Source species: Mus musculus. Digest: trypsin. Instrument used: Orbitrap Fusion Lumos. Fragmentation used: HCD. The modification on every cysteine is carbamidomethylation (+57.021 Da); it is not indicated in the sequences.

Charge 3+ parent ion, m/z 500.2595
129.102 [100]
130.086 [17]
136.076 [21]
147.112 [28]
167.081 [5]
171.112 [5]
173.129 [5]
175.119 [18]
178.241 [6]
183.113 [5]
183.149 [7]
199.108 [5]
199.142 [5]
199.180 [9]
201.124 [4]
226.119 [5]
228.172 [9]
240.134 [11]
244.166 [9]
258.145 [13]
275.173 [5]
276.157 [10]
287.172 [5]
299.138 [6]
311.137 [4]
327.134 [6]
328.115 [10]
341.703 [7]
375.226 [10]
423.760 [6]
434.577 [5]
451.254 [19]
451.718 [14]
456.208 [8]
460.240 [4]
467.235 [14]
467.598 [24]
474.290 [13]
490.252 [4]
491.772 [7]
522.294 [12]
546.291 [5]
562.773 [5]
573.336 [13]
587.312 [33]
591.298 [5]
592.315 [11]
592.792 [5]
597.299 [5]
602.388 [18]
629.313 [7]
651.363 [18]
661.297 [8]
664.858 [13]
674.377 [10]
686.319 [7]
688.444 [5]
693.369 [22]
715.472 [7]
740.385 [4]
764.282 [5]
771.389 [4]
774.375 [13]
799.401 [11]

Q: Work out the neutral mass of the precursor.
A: The calculation (m/z − 1.00728) × 3 returns 1497.757 Da.

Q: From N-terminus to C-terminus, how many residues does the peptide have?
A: The peptide has 12 residues.

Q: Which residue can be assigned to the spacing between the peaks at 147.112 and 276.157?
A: The spacing comes out at 129.045. That corresponds to glutamate (E), residue mass 129.043.

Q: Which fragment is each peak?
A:
- 129.102: y1-H2O
- 587.312: y10-H3PO4++
- 147.112: y1
- 467.598: p-H3PO4+++
- 651.363: y11-H3PO4++
- 602.388: y5
- 130.086: y1-NH3
- 467.235: y11+++
- 258.145: y2-H2O
- 474.290: y4
- 799.401: b7-H3PO4
- 276.157: y2
- 375.226: y3
- 228.172: b2
- 686.319: b6-H3PO4
- 715.472: y6
- 423.760: y7++
- 327.134: b5++
- 562.773: b9++

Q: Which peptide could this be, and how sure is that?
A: VKS(+79.97)EEMIKVVEK
Conf.: confident
Close rivals: nothing close